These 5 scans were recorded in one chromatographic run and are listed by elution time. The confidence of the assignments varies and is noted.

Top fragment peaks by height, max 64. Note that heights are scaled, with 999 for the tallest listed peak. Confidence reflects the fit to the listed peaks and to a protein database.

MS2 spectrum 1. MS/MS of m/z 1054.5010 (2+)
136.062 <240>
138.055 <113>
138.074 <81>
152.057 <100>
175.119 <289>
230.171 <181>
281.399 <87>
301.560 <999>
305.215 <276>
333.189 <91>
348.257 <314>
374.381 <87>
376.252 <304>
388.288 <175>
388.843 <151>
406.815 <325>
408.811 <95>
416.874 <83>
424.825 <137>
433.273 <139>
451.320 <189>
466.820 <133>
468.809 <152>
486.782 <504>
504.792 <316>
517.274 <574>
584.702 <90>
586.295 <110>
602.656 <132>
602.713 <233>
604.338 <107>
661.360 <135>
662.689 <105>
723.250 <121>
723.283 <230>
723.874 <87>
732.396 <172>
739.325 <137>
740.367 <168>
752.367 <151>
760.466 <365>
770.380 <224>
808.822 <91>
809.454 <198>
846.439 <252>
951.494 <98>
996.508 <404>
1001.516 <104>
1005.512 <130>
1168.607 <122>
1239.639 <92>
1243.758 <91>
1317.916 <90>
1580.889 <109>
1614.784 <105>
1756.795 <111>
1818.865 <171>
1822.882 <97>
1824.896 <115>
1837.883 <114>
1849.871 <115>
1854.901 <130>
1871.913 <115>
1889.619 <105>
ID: [TMTpro]-AGGGGGAGGPGPAAPSS[Phospho]PSSAR selected as M+1 (probable, 95%)
Protein match: ubiquitinyl hydrolase 1 (Usp31, E9Q6Y8)
Protein's organism: Mus musculus
Stretches of unproven order: P10-A13, P15-S17, P18-S19, S20-A21
Fragment ions:
136.062 <240> none
138.055 <113> none
138.074 <81> none
152.057 <100> none
175.119 <289> y1
230.171 <181> none
281.399 <87> none
301.560 <999> none
305.215 <276> whole tag
333.189 <91> y3
348.257 <314> a1
374.381 <87> none
376.252 <304> b1
388.288 <175> none
388.843 <151> none
406.815 <325> none
408.811 <95> none
416.874 <83> none
424.825 <137> none
433.273 <139> b2
451.320 <189> none
466.820 <133> none
468.809 <152> none
486.782 <504> none
504.792 <316> none
517.274 <574> y5
584.702 <90> none
586.295 <110> y6-H3PO4
602.656 <132> none
602.713 <233> none
604.338 <107> b5
661.360 <135> b6
662.689 <105> none
723.250 <121> none
723.283 <230> none
723.874 <87> none
732.396 <172> b7
739.325 <137> none
740.367 <168> none
752.367 <151> none
760.466 <365> none
770.380 <224> y8-H3PO4
808.822 <91> none
809.454 <198> none
846.439 <252> b9
951.494 <98> none
996.508 <404> none
1001.516 <104> none
1005.512 <130> none
1168.607 <122> b13
1239.639 <92> b14
1243.758 <91> none
1317.916 <90> none
1580.889 <109> none
1614.784 <105> none
1756.795 <111> b19-H2O
1818.865 <171> none
1822.882 <97> none
1824.896 <115> none
1837.883 <114> none
1849.871 <115> none
1854.901 <130> none
1871.913 <115> none
1889.619 <105> none

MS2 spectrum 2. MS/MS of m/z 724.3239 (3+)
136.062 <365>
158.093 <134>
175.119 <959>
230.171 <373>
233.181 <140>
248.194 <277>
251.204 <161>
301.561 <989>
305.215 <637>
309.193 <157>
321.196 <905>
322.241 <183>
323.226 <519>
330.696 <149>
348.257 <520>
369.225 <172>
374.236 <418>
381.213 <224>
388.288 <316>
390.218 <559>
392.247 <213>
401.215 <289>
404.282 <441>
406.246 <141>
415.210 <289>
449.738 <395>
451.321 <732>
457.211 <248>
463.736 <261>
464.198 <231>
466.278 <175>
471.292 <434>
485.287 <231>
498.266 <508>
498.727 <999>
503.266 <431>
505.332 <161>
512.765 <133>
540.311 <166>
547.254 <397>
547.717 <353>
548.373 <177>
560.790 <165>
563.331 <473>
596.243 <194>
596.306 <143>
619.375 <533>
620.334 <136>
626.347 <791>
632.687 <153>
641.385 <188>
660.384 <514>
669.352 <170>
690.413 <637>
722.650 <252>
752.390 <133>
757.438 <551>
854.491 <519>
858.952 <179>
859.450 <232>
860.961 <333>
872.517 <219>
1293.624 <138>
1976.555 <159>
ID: [TMTpro]-VTNAIS[Phospho]PES[Phospho]S[Phospho]PGVGRR (likely, 80%); something unlisted (unlikely, 20%)
Fragment ions:
136.062 <365> none
158.093 <134> y1-NH3
175.119 <959> y1
230.171 <373> none
233.181 <140> none
248.194 <277> none
251.204 <161> none
301.561 <989> none
305.215 <637> whole tag
309.193 <157> none
321.196 <905> y6++
322.241 <183> none
323.226 <519> none
330.696 <149> none
348.257 <520> none
369.225 <172> none
374.236 <418> none
381.213 <224> none
388.288 <316> none
390.218 <559> none
392.247 <213> none
401.215 <289> none
404.282 <441> b1
406.246 <141> none
415.210 <289> none
449.738 <395> none
451.321 <732> none
457.211 <248> none
463.736 <261> none
464.198 <231> none
466.278 <175> none
471.292 <434> none
485.287 <231> none
498.266 <508> none
498.727 <999> none
503.266 <431> none
505.332 <161> b2
512.765 <133> none
540.311 <166> none
547.254 <397> none
547.717 <353> none
548.373 <177> none
560.790 <165> none
563.331 <473> none
596.243 <194> none
596.306 <143> none
619.375 <533> b3
620.334 <136> none
626.347 <791> none
632.687 <153> none
641.385 <188> y6
660.384 <514> none
669.352 <170> none
690.413 <637> b4
722.650 <252> none
752.390 <133> none
757.438 <551> none
854.491 <519> none
858.952 <179> none
859.450 <232> none
860.961 <333> none
872.517 <219> b6-H3PO4
1293.624 <138> none
1976.555 <159> none

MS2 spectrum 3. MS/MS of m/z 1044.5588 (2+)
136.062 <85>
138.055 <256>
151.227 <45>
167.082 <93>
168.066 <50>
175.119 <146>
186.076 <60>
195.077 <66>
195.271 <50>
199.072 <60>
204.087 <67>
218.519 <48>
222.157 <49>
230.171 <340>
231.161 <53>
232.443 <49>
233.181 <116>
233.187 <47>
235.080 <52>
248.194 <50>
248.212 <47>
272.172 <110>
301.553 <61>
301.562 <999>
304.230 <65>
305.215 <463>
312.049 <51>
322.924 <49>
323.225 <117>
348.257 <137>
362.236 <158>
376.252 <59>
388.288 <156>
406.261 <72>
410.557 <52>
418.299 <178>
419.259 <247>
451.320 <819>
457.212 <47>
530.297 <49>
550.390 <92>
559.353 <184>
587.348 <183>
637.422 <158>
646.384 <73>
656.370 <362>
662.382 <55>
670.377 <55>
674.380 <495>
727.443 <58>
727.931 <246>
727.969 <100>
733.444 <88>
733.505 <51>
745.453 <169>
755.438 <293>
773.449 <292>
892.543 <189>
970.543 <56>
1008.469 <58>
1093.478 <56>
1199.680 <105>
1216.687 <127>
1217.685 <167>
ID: [TMTpro]-GGPASVPSAS[Phospho]PGTSVK[TMTpro] selected as M+1 (likely, 70%); [TMTpro]-GGPASVPS[Phospho]ASPGTSVK[TMTpro] selected as M+1 (unlikely, 25%)
Protein match: Cytoplasmic dynein 1 light intermediate chain 2 (Dync1li2, Q6PDL0)
Protein's organism: Mus musculus
Fragment ions for the first candidate:
136.062 <85> none
138.055 <256> none
151.227 <45> none
167.082 <93> none
168.066 <50> none
175.119 <146> none
186.076 <60> none
195.077 <66> none
195.271 <50> none
199.072 <60> none
204.087 <67> none
218.519 <48> none
222.157 <49> none
230.171 <340> none
231.161 <53> none
232.443 <49> none
233.181 <116> none
233.187 <47> none
235.080 <52> none
248.194 <50> none
248.212 <47> none
272.172 <110> none
301.553 <61> none
301.562 <999> none
304.230 <65> none
305.215 <463> whole tag
312.049 <51> none
322.924 <49> none
323.225 <117> none
348.257 <137> none
362.236 <158> b1
376.252 <59> none
388.288 <156> none
406.261 <72> none
410.557 <52> none
418.299 <178> none
419.259 <247> b2
451.320 <819> y1
457.212 <47> none
530.297 <49> none
550.390 <92> y2
559.353 <184> a4
587.348 <183> b4
637.422 <158> y3
646.384 <73> a5
656.370 <362> b5-H2O
662.382 <55> none
670.377 <55> none
674.380 <495> b5
727.443 <58> none
727.931 <246> none
727.969 <100> none
733.444 <88> none
733.505 <51> none
745.453 <169> a6
755.438 <293> b6-H2O
773.449 <292> b6
892.543 <189> y6
970.543 <56> none
1008.469 <58> none
1093.478 <56> none
1199.680 <105> none
1216.687 <127> y10-H3PO4
1217.685 <167> y10-H3PO4 M+1

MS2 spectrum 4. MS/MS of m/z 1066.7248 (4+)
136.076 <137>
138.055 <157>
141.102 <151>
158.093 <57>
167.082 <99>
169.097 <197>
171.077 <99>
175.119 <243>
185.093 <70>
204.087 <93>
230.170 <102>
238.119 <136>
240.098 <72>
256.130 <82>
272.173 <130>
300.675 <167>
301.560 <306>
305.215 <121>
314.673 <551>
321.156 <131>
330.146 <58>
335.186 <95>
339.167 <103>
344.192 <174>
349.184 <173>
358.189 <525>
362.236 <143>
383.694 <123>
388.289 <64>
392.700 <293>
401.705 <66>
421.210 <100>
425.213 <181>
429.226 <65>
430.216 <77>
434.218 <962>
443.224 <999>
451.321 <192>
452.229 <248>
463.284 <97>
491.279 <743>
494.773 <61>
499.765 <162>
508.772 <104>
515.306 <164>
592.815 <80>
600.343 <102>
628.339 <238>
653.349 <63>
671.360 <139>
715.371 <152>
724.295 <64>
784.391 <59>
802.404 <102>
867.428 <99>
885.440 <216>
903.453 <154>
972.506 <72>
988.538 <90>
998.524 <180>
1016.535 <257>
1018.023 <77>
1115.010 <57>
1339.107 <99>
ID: [TMTpro]-GEHSSTLPAST[Phospho]PSYTSGTSPTSLSSLEEDSDSS[Phospho]PSRR selected as M+2 (possible, 45%); [TMTpro]-GEHSSTLPAST[Phospho]PSYTSGTSPTSLSSLEEDSDS[Phospho]SPSRR selected as M+2 (unlikely, 15%); [TMTpro]-GEHSSTLPASTPSYTSGTSPT[Phospho]SLSSLEEDSDSS[Phospho]PSRR selected as M+2 (unlikely, 10%); something unlisted (unlikely, 30%)
Fragment ions for the first candidate:
136.076 <137> imm. Y
138.055 <157> none
141.102 <151> int(PA-CO)
158.093 <57> y1-NH3
167.082 <99> int(PS-H2O)
169.097 <197> int(PA)
171.077 <99> none
175.119 <243> y1
185.093 <70> int(PS)
204.087 <93> none
230.170 <102> none
238.119 <136> int(PAS-H2O)
240.098 <72> none
256.130 <82> int(PAS)
272.173 <130> none
300.675 <167> none
301.560 <306> none
305.215 <121> whole tag
314.673 <551> b3++
321.156 <131> none
330.146 <58> none
335.186 <95> none
339.167 <103> none
344.192 <174> none
349.184 <173> b4-H2O++
358.189 <525> b4++
362.236 <143> b1
383.694 <123> none
388.289 <64> none
392.700 <293> b5-H2O++
401.705 <66> b5++
421.210 <100> none
425.213 <181> none
429.226 <65> none
430.216 <77> none
434.218 <962> none
443.224 <999> b6-H2O++
451.321 <192> none
452.229 <248> b6++
463.284 <97> a2
491.279 <743> b2
494.773 <61> none
499.765 <162> b7-H2O++
508.772 <104> b7++
515.306 <164> y4
592.815 <80> b9++
600.343 <102> a3
628.339 <238> b3
653.349 <63> none
671.360 <139> y6-H3PO4
715.371 <152> b4
724.295 <64> none
784.391 <59> b5-H2O
802.404 <102> b5
867.428 <99> none
885.440 <216> b6-H2O
903.453 <154> b6
972.506 <72> none
988.538 <90> a7
998.524 <180> b7-H2O
1016.535 <257> b7
1018.023 <77> none
1115.010 <57> none
1339.107 <99> none

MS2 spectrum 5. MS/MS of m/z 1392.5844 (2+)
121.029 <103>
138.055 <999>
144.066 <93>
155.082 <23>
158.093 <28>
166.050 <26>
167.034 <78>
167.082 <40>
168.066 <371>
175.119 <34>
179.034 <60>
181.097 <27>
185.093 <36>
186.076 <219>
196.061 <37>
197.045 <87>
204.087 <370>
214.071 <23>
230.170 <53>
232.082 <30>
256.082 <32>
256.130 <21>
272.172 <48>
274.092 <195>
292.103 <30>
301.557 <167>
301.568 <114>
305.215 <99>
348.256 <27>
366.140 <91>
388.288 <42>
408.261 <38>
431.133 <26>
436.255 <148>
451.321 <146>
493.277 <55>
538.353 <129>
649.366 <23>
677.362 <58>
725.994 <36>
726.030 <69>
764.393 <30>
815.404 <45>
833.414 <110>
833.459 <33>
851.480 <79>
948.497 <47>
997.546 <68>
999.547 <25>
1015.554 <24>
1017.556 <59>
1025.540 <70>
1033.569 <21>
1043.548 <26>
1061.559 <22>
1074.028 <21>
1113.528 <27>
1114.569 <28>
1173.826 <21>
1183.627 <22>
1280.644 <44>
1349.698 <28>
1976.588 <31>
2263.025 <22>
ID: [TMTpro]-MGPSSS[Phospho]PIPS[Phospho]PS[Phospho]PS[Phospho]PTDSK[TMTpro] (probable, 85%); something unlisted (unlikely, 15%)
Precursor error: +2.8 ppm
Protein match: Protein kinase C gamma type (Prkcg, P63318)
Protein's organism: Mus musculus
Stretches of unproven order: P3-S4, S6-S14, P15-D17
Fragment ions:
121.029 <103> none
138.055 <999> none
144.066 <93> none
155.082 <23> none
158.093 <28> none
166.050 <26> none
167.034 <78> none
167.082 <40> none
168.066 <371> none
175.119 <34> none
179.034 <60> none
181.097 <27> none
185.093 <36> none
186.076 <219> none
196.061 <37> none
197.045 <87> none
204.087 <370> none
214.071 <23> none
230.170 <53> none
232.082 <30> none
256.082 <32> none
256.130 <21> none
272.172 <48> none
274.092 <195> none
292.103 <30> none
301.557 <167> none
301.568 <114> none
305.215 <99> whole tag
348.256 <27> none
366.140 <91> none
388.288 <42> none
408.261 <38> a1
431.133 <26> none
436.255 <148> b1
451.321 <146> y1
493.277 <55> b2
538.353 <129> y2
649.366 <23> a4
677.362 <58> b4
725.994 <36> none
726.030 <69> none
764.393 <30> b5
815.404 <45> none
833.414 <110> b6-H3PO4
833.459 <33> none
851.480 <79> y5
948.497 <47> none
997.546 <68> none
999.547 <25> none
1015.554 <24> none
1017.556 <59> y7-H3PO4
1025.540 <70> none
1033.569 <21> none
1043.548 <26> b8-H3PO4
1061.559 <22> none
1074.028 <21> none
1113.528 <27> none
1114.569 <28> none
1173.826 <21> none
1183.627 <22> none
1280.644 <44> none
1349.698 <28> none
1976.588 <31> none
2263.025 <22> none

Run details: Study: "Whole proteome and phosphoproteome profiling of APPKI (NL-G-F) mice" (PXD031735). The origin of the sample is Mus musculus. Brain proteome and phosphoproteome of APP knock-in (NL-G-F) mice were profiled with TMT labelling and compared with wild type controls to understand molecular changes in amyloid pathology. Peptides were generated by digestion with trypsin. Acquisition details: instrument Q Exactive HF, fragmentation HCD.